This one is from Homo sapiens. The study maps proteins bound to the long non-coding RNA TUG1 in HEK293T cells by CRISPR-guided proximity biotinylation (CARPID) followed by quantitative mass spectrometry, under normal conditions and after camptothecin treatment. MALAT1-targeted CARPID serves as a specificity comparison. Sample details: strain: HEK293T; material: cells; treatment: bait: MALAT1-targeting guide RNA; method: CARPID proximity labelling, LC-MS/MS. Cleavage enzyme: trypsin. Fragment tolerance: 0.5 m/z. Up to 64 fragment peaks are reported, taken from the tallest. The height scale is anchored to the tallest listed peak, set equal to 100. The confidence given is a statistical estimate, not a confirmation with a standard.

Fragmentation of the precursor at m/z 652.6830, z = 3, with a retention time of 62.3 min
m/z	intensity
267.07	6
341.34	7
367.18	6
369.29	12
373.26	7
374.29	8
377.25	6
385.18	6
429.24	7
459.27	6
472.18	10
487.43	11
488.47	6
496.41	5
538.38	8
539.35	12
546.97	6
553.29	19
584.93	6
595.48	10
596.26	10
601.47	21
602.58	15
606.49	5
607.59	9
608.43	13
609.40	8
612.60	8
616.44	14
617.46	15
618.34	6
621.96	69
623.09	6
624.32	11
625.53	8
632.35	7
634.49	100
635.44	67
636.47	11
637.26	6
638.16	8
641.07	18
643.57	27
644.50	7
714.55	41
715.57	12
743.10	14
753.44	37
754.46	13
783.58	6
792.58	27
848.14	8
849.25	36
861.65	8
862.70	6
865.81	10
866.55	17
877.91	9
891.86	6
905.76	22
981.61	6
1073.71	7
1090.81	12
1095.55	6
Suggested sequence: SPEDPQVLDNFLQ[+0.9840]VLIK, very strong, 99%
Calculated mass: 1955.0252 Da
Share of listed intensity explained: 41%
Backbone bonds with an ion: 11 of 16
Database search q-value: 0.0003
Organism: Homo sapiens
Ion assignments:
373.26 y3 +LIK
601.47 y5 +Q[+0.9840]V
714.55 y6 +L
861.65 y7 +F
1090.81 y9 +DN
429.24 b4
753.44 b7 +PQV
866.55 b8 +L
981.61 b9 +D
1095.55 b10 +N
621.96 b11++ +F
743.10 b13++ +LQ[+0.9840]
792.58 b14++ +V
849.25 b15++ +L
905.76 b16++ +I
1073.71 y9-NH3
539.35 b10-H2O++
783.58 b14-H2O++
715.57 y6 M+1
754.46 b7 M+1